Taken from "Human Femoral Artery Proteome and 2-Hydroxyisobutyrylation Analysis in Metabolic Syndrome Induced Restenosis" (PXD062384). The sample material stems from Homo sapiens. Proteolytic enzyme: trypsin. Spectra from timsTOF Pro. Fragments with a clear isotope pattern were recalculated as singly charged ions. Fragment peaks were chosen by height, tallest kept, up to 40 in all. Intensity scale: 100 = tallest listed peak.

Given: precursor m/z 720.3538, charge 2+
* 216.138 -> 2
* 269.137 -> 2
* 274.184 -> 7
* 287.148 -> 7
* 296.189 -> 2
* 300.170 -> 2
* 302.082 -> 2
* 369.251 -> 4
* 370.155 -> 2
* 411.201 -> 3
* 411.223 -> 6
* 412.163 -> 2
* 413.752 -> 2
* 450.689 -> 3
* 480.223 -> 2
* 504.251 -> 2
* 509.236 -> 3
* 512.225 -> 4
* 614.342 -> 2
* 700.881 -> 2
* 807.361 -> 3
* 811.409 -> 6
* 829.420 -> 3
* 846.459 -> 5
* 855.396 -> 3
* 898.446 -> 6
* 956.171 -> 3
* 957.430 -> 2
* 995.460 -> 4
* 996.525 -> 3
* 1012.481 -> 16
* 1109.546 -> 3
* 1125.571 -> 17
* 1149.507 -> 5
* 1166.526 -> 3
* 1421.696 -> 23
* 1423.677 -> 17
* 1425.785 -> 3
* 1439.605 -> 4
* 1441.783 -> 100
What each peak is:
- 1125.571: y10+
- 1012.481: y9+
- 274.184: y2+
- 287.148: a2+
- 898.446: y8+
- 811.409: y7+
- 1149.507: b10-NH3+
- 995.460: y9-NH3+
- 411.201: b3-NH3+
- 1166.526: b10+
- 504.251: y4+
Putative peptide: QWLNSGHIN(deam)DVR
Confidence: 90%
Not ruled out: -
Mods: deamidation on N9 | Calculated monoisotopic mass: 1438.6953 Da | Mass error: -1.6 ppm | Share of listed intensity explained: 26% | Bond coverage: 6 of 11 | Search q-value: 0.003 | From protein: Protein phosphatase 1 regulatory subunit 12A (PPP1R12A, O14974) | Residues: 183-194 | Organism: Homo sapiens